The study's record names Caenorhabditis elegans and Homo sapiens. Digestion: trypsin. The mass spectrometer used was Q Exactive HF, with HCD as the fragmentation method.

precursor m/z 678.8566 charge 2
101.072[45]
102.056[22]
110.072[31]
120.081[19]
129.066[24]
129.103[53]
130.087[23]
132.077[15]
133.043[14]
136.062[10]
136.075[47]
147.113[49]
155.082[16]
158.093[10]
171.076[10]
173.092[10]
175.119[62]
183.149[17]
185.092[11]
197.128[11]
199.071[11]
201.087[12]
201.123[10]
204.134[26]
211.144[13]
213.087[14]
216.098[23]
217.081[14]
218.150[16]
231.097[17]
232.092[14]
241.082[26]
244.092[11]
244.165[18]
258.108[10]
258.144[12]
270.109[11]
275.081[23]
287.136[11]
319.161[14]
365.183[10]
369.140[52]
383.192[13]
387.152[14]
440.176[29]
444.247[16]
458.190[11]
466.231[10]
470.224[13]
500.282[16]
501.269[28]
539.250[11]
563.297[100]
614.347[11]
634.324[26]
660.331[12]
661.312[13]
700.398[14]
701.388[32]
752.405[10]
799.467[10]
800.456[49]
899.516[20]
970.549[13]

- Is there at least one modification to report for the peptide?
  Yes, it carries deamidation on Q11.

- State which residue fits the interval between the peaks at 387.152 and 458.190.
  The residue mass of alanine (A) is 71.037, which matches the gap of 71.038.

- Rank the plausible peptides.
  EEQAVVSLGPQ(deam)AK
Posterior probability: 0.98

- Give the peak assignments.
  129.103  y1-H2O
369.140  b3-H2O
147.113  y1
800.456  y8
101.072  imm Q
701.388  y7
440.176  b4-H2O
501.269  y5
241.082  b2-H2O
130.087  y1-NH3
102.056  a1
899.516  y9
231.097  a2
444.247  y4
218.150  y2
387.152  b3
970.549  y10
258.144  int SLG
458.190  b4
614.347  y6
539.250  b5-H2O
201.123  y2-NH3

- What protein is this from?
  Small ribosomal subunit protein uS11 (rps-14, P48150, Caenorhabditis elegans), residues 11 to 23.

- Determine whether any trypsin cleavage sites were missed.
  Count: 0.

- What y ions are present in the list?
  y1, y2, y4, y5, y6, y7, y8, y9 and y10.